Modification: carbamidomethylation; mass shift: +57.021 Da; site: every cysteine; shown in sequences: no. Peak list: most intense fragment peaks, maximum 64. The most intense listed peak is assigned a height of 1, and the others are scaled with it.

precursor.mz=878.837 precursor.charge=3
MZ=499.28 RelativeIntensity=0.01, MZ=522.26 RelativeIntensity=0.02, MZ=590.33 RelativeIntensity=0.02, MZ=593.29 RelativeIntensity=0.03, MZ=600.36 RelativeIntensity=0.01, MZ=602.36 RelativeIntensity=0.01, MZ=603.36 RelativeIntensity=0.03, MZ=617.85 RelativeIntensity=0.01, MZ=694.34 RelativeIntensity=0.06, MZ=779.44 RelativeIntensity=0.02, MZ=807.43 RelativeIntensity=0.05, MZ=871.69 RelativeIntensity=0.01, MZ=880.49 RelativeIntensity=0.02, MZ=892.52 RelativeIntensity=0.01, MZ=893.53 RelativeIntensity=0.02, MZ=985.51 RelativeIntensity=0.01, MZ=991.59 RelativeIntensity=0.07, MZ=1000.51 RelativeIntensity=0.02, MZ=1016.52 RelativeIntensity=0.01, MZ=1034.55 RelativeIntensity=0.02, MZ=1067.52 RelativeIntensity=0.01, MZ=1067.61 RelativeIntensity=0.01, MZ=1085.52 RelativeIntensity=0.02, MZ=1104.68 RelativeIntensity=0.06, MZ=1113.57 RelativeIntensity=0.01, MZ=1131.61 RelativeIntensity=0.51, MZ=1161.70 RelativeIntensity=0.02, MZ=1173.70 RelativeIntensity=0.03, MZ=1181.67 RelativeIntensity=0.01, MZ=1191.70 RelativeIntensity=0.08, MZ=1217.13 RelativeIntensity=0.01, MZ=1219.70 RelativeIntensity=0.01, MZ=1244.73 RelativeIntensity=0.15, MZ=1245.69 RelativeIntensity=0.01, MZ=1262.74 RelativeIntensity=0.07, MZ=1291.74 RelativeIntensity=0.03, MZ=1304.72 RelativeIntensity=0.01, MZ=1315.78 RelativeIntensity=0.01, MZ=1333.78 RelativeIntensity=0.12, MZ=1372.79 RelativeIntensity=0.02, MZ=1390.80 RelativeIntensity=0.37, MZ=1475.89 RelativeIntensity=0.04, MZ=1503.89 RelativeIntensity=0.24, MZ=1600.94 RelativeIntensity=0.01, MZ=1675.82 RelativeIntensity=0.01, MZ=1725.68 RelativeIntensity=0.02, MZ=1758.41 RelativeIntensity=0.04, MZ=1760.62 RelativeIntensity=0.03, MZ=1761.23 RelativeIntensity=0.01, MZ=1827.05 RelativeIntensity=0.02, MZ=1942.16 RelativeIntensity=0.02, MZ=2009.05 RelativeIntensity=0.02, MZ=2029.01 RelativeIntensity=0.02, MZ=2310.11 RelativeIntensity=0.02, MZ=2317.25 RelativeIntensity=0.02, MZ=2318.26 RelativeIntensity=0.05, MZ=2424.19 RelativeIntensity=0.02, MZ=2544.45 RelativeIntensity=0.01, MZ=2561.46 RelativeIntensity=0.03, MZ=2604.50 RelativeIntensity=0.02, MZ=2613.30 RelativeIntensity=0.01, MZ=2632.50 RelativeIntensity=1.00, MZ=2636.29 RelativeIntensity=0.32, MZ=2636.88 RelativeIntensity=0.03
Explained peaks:
522.26 → y4
593.29 → y5
694.34 → y6
807.43 → y7
1034.55 → y9
1131.61 → y10
779.44 → b7
892.52 → b8
991.59 → b9
1104.68 → b10
1191.70 → b11
1262.74 → b12
1333.78 → b13
1390.80 → b14
1503.89 → b15
1600.94 → b16
1067.61 → y10-CH4SO
1173.70 → b11-H2O
1244.73 → b12-H2O
1315.78 → b13-H2O
1372.79 → b14-H2O
1475.89 → a15
Peptide candidates:
- KHTILADIVISAAGIPNLITADM[+15.9949]IK (confidence 99%)
Modifications: oxidation on M23
Formula: C118H204N30O35S
Bond coverage: 14 of 24
Source protein: Bifunctional methylenetetrahydrofolate dehydrogenase/cyclohydrolase, mitochondrial (Mthfd2, P18155)
Taxon: Mus musculus
Measured neutral mass: 2633.489 Da
Stretches of unproven order: K1-D7, N17-L18, D22-K25

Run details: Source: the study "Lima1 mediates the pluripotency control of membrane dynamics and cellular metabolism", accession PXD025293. The material is from Mus musculus. Sample details: treatment: proximity-dependent biotinylation of Lima1 interactors; extract: anti-biotin antibody enrichment of biotinylated peptides. Proteins were proteolysed with trypsin. Data were collected on timsTOF Pro. The software merged each recognised isotope cluster into one peak at charge 1.